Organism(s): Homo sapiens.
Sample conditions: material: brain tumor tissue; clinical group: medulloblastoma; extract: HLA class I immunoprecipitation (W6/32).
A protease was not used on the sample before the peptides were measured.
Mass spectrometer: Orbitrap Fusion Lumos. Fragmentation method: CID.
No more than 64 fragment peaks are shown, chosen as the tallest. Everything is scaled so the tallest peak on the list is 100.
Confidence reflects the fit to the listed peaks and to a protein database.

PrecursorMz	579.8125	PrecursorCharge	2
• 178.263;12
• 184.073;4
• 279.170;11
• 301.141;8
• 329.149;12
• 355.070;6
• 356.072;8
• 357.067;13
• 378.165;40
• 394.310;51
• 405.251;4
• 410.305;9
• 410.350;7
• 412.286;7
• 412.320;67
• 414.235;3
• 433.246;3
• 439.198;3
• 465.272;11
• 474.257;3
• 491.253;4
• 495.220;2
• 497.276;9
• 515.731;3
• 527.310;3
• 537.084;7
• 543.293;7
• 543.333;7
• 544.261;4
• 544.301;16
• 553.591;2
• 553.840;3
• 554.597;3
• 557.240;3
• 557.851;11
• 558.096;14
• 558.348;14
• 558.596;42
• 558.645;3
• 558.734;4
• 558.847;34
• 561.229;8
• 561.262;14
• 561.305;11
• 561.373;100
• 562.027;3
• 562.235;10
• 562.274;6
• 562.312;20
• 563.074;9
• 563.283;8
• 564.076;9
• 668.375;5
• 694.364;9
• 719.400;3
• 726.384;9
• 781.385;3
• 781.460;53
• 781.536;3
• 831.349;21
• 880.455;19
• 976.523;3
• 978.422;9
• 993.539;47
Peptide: VYGIFNSVLF, 99%
Formula: C58H83N11O14 | Matched intensity: 17% | Cleavages seen: 5 of 9 | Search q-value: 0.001 | Source protein: Antizyme inhibitor 2 (AZIN2, Q96A70) | Protein's organism: Homo sapiens
Peaks accounted for:
• 178.263;12 ?
• 184.073;4 ?
• 279.170;11 y2
• 301.141;8 ?
• 329.149;12 ?
• 355.070;6 ?
• 356.072;8 ?
• 357.067;13 ?
• 378.165;40 ?
• 394.310;51 ?
• 405.251;4 a4
• 410.305;9 ?
• 410.350;7 ?
• 412.286;7 ?
• 412.320;67 ?
• 414.235;3 ?
• 433.246;3 b4
• 439.198;3 ?
• 465.272;11 y4
• 474.257;3 ?
• 491.253;4 ?
• 495.220;2 ?
• 497.276;9 ?
• 515.731;3 ?
• 527.310;3 ?
• 537.084;7 ?
• 543.293;7 ?
• 543.333;7 ?
• 544.261;4 ?
• 544.301;16 ?
• 553.591;2 ?
• 553.840;3 ?
• 554.597;3 ?
• 557.240;3 ?
• 557.851;11 ?
• 558.096;14 ?
• 558.348;14 ?
• 558.596;42 ?
• 558.645;3 ?
• 558.734;4 ?
• 558.847;34 ?
• 561.229;8 ?
• 561.262;14 ?
• 561.305;11 y5-H2O
• 561.373;100 ?
• 562.027;3 ?
• 562.235;10 ?
• 562.274;6 ?
• 562.312;20 b5-H2O
• 563.074;9 ?
• 563.283;8 ?
• 564.076;9 ?
• 668.375;5 ?
• 694.364;9 b6
• 719.400;3 ?
• 726.384;9 y6
• 781.385;3 b7
• 781.460;53 ?
• 781.536;3 ?
• 831.349;21 ?
• 880.455;19 b8
• 976.523;3 b9-NH3
• 978.422;9 ?
• 993.539;47 b9